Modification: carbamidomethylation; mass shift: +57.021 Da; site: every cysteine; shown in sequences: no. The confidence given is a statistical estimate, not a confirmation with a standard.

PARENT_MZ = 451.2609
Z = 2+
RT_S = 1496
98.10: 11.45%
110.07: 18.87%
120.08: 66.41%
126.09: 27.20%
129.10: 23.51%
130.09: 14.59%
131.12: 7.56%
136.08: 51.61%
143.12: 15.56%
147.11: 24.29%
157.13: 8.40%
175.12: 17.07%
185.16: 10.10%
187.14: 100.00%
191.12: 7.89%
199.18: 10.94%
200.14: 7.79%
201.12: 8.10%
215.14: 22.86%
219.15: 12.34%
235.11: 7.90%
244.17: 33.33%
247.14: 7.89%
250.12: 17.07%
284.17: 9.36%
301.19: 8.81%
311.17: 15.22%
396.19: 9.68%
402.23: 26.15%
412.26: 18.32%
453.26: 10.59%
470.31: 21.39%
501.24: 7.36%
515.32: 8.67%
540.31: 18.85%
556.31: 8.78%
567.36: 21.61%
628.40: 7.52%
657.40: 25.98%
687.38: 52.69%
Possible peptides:
- TLFGAPAPK (secure)
Modifications: none | Chemical formula: C43H68N10O11 | Explained intensity: 47% | Cleavages seen: 5 of 8 | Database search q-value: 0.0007 | Order not fixed by the main ion series: T1-L2, G4-A5, P6-A7
Annotated peaks: 120.08 Imm-F, 129.10 y1-H2O, 130.09 y1-NH3, 147.11 y1, 187.14 a2, 215.14 b2, 244.17 y2, 412.26 y4, 540.31 y6, 687.38 y7

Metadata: Protein cleavage by trypsin. For these measurements the instrument was Orbitrap Fusion and fragmentation was done by HCD.